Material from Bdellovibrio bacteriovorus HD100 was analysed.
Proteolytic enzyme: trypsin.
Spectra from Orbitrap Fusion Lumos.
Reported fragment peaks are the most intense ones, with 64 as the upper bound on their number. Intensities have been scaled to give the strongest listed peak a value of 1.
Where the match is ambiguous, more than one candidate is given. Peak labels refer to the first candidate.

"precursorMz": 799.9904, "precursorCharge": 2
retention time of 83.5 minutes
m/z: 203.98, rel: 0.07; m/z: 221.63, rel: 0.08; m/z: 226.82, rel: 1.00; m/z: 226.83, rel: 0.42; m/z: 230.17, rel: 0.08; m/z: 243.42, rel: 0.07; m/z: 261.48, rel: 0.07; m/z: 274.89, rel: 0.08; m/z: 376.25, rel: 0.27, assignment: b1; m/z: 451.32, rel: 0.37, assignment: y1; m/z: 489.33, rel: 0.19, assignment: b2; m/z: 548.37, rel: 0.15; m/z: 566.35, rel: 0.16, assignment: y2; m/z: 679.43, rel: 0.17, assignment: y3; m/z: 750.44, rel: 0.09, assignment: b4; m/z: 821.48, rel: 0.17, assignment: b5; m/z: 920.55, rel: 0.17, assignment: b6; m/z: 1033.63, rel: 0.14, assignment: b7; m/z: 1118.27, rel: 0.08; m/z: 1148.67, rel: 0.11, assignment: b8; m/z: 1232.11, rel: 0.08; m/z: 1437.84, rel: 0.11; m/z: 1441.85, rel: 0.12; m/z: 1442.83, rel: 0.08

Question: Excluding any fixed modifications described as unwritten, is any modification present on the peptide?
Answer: Yes; a TMTpro tag on the N-terminus and a TMTpro tag on K9.

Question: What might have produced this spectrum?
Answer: (tmtpro)-AIFNAVLDK(tmtpro)
Estimated probability: 99%

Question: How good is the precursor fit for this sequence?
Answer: The deviation from the calculated m/z of 799.9917 is -1.6 ppm.

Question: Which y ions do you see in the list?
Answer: y1, y2 and y3.

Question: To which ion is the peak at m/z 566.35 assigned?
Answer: Identity of m/z 566.35: y2 - the last 2 residues (DK), charge 1+.

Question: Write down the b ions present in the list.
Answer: b1, b2, b4, b5, b6, b7 and b8.